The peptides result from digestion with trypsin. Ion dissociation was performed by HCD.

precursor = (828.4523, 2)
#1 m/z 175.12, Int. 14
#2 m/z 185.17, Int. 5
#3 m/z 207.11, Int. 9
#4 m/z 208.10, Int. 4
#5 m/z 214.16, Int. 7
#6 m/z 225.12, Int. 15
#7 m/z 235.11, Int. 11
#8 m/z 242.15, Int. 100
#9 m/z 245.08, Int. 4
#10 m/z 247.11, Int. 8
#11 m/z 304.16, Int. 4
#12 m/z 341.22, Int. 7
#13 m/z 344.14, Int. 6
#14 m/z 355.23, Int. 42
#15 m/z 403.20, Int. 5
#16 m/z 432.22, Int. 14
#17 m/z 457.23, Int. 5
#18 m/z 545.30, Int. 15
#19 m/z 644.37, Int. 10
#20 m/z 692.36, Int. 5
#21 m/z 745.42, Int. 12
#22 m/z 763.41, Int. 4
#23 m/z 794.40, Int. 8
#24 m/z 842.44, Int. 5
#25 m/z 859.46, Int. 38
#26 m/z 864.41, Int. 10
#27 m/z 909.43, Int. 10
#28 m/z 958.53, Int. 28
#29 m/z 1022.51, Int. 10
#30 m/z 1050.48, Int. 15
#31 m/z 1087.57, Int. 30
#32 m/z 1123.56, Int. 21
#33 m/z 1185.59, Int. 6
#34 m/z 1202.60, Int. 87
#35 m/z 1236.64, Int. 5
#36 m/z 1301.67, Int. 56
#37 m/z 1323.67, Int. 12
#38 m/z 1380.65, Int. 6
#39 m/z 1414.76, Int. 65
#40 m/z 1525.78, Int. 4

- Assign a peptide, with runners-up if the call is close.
  IQLVDEVNTVIQER
Estimated probability: 0.99

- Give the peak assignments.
  - y1, 175.12
- a2, 214.16
- b2-17, 225.12
- b2, 242.15
- int. DE, 245.08
- y2, 304.16
- int. QLV, 341.22
- int. VDE, 344.14
- b3, 355.23
- y3, 432.22
- y4, 545.30
- y5, 644.37
- y6, 745.42
- y7-17, 842.44
- y7, 859.46
- y8, 958.53
- y9, 1087.57
- y10-17, 1185.59
- y10, 1202.60
- y11, 1301.67
- y12, 1414.76
- y13-17, 1525.78
Probably co-isolated: AYVSITLDNC[Carbamidomethyl]FVVR (2+, m/z 828.93): b2 235.11, y6 794.40, y7 909.43, y8 1022.51, y9 1123.56, y10 1236.64, y11 1323.67